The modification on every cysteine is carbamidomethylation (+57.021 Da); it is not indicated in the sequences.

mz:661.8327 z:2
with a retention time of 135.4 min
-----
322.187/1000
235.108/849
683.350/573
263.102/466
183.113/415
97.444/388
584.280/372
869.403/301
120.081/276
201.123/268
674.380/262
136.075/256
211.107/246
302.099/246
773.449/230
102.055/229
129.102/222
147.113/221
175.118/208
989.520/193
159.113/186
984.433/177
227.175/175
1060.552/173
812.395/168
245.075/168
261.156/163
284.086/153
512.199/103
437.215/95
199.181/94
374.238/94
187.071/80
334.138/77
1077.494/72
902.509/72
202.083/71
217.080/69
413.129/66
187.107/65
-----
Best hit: DFASEVSNVLNK
Confidence in the match: 99%
Mods: none; Precursor error: -0.4 ppm; Explained intensity: 36%; Bonds covered: 7 of 11; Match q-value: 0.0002; From protein: Signal transducing adapter molecule 1 (Stam, P70297); Organism: Mus musculus; Measured neutral mass: 1321.651 Da
Assignments: a2 = 235.108; b2 = 263.102; F immonium = 120.081; y6 = 674.380; y7 = 773.449; E immonium = 102.055; y1-H2O = 129.102; y1 = 147.113; y9 = 989.520; y10 = 1060.552; y2 = 261.156; y3 = 374.238; b3 = 334.138

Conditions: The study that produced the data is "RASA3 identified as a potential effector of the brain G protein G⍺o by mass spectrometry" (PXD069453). Material from Mus musculus was analysed. Experimental condition: material: whole brain lysate immunoprecipitate; treatment: control IgG IP; extract: gel plug in-gel tryptic digest. The protease here was trypsin. Spectra were acquired by HCD fragmentation; the instrument was Q Exactive Plus.